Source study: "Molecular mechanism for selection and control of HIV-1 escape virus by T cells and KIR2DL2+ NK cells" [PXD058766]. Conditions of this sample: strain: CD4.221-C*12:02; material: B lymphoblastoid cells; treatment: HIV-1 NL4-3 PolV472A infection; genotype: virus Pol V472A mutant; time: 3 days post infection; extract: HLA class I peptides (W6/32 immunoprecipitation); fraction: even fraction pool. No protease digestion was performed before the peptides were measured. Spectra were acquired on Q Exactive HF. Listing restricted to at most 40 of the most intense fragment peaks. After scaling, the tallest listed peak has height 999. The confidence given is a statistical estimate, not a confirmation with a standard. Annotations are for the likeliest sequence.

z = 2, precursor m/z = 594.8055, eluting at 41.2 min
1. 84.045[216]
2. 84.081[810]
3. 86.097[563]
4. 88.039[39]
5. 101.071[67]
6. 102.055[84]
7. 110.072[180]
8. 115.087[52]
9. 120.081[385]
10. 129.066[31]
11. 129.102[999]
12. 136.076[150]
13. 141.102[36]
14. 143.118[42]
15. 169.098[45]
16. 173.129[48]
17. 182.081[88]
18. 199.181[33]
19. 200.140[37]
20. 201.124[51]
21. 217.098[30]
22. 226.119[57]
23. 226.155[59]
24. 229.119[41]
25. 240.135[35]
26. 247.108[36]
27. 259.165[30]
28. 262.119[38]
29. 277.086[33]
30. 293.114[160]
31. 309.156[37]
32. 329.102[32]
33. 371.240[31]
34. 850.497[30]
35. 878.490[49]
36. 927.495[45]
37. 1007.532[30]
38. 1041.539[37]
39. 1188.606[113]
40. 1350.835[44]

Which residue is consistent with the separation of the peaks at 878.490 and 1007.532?
The gap is 129.042, which matches glutamate (E), residue mass 129.043.

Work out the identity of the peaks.
182.081 (y1), 927.495 (y7), 1041.539 (y8), 262.119 (b2), 878.490 (b7), 1007.532 (b8), 293.114 (y2-H2O), 850.497 (a7), 1188.606 (p), 84.045 (immonium E-H2O), 84.081 (immonium K-NH3), 102.055 (immonium E), 120.081 (immonium F), 136.076 (immonium Y)

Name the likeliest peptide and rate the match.
FNKNKFVEY
Probability: 0.99

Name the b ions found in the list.
b2, b7 and b8.

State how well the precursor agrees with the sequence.
The expected m/z is 594.8060, making the error -0.9 ppm.

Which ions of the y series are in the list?
y1, y7 and y8.

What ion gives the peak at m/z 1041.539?
Assignment for m/z 1041.539: y8, i.e. the last 8 residues (NKNKFVEY), charge 1+.